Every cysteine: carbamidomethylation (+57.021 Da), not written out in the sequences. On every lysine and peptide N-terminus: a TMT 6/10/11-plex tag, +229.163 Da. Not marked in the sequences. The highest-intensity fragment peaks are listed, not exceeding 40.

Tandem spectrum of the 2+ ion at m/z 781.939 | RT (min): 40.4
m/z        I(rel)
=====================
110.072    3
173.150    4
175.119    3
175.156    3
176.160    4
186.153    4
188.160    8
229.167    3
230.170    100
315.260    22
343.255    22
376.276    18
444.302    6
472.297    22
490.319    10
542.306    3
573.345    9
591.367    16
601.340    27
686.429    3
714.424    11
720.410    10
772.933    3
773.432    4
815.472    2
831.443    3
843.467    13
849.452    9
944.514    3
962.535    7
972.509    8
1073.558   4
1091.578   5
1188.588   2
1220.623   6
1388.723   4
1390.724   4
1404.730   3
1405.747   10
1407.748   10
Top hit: IEELEETNK (prob. 99%)
Modifications: only the fixed ones | Monoisotopic mass: 1561.8605 Da | Share of listed intensity explained: 83% | Cleavages seen: 8 of 8 | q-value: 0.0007 | Precursor neutral mass: 1561.863 Da | Order not shown by the fragments: none
Identified fragments:
whole tag	230.170
a(1)	315.260
b(1)	343.255
y(1)	376.276
a(2)	444.302
b(2)	472.297
y(2)	490.319
a(3)	573.345
y(3)	591.367
b(3)	601.340
a(4)	686.429
b(4)	714.424
y(4)	720.410
precursor-H2O^2	772.933
precursor-NH3^2	773.432
a(5)	815.472
y(5)-H2O	831.443
b(5)	843.467
y(5)	849.452
a(6)	944.514
y(6)	962.535
b(6)	972.509
b(7)	1073.558
y(7)	1091.578
y(8)	1220.623

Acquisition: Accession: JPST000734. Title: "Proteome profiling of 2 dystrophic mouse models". organism=Mus musculus. The protein sample was treated with trypsin for digestion. Setup: Q Exactive, HCD.